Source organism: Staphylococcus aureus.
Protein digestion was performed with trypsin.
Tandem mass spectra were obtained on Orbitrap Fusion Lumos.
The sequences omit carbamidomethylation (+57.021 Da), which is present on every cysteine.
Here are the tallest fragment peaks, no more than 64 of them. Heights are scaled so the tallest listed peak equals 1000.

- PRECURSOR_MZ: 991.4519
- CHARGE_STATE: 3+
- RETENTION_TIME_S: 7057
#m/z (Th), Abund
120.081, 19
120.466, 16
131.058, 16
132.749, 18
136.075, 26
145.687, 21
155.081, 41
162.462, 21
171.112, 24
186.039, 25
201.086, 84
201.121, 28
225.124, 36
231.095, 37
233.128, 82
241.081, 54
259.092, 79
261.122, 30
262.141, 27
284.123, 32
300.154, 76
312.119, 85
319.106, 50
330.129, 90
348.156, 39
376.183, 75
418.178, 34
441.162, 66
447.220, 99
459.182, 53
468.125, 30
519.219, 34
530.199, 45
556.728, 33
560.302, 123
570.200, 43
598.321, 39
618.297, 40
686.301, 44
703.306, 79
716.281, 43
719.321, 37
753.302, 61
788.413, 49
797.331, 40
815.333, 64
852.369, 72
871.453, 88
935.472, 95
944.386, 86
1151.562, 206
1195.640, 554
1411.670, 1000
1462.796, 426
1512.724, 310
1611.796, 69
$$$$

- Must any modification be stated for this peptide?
  Yes (oxidation on M13).

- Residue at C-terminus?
  The residue is lysine (K).

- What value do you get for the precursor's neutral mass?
  Using (m/z − 1.00728) × 3, the mass is 2971.334 Da.

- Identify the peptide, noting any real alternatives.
  * EEAEEAGVEVGNM(+15.99)VTPYSEFEVLANDK (near certain, 99%)

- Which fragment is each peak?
  120.08 Imm-F, 136.08 Imm-Y, 201.09 internal-EA, 201.12 internal-VT, 231.10 a2, 233.13 internal-PY-CO, 241.08 b2-H2O, 259.09 b2, 261.12 internal-PY, 262.14 y2, 312.12 b3-H2O, 319.11 internal-GNM(+15.99), 330.13 b3, 348.16 internal-M(+15.99)VT, 376.18 y3, 418.18 internal-VGNM(+15.99), 441.16 b4-H2O, 447.22 y4, 560.30 y5, 570.20 b5-H2O, 716.28 b7, 788.41 y7, 797.33 b8-H2O, 815.33 b8, 935.47 y8, 944.39 b9, 1151.56 y10, 1411.67 y12, 1512.72 y13, 1611.80 y14

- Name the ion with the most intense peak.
  Assignment for m/z 1411.670: y12, i.e. the last 12 residues (PYSEFEVLANDK), charge 1+.

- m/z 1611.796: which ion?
  Ion y14 is the peak at m/z 1611.796: the last 14 residues (VTPYSEFEVLANDK), charge 1+.

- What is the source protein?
  Endoglucanase M (ysdC_2, A0A8G2I044), residues 146 to 172 (not unique: other genes encoding it, 3).